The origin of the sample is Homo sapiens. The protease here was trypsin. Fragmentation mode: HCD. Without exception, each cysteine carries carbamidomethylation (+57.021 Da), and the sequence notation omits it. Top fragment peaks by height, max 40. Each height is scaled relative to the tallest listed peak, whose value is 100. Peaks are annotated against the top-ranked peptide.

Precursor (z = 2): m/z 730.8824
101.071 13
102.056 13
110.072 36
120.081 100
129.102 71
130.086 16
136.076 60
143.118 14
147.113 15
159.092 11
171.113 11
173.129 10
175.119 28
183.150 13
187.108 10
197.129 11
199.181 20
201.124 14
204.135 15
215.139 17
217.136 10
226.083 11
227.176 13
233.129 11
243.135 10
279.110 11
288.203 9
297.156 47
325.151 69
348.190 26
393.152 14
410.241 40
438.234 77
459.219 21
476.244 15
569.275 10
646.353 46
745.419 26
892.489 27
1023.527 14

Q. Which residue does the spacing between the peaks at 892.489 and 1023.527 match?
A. Gap 131.038: methionine (M), residue mass 131.040.

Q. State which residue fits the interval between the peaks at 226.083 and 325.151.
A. The distance between the peaks is 99.068, which fits the residue mass of valine (V), 99.068.

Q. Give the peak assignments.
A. y1 = 147.113, y2 = 204.135, y4 = 348.190, y5 = 476.244, y7 = 646.353, y8 = 745.419, y9 = 892.489, y10 = 1023.527, b2 = 226.083, b3 = 325.151, b4 = 438.234, b5 = 569.275, y1-18 = 129.102, y1-17 = 130.086, y2-17 = 187.108, y5-17 = 459.219, a3 = 297.156, a4 = 410.241, internal GL-28 = 143.118, internal GL = 171.113, Q immonium = 101.071, F immonium = 120.081

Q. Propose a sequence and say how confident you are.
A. (pyro)-QNVIMFVGLQGSGK 99%

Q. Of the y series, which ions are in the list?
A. y1, y2, y4, y5, y7, y8, y9 and y10.

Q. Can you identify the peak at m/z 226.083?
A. mz=226.083; ion=b2; description=the first 2 residues (QN), charge 1+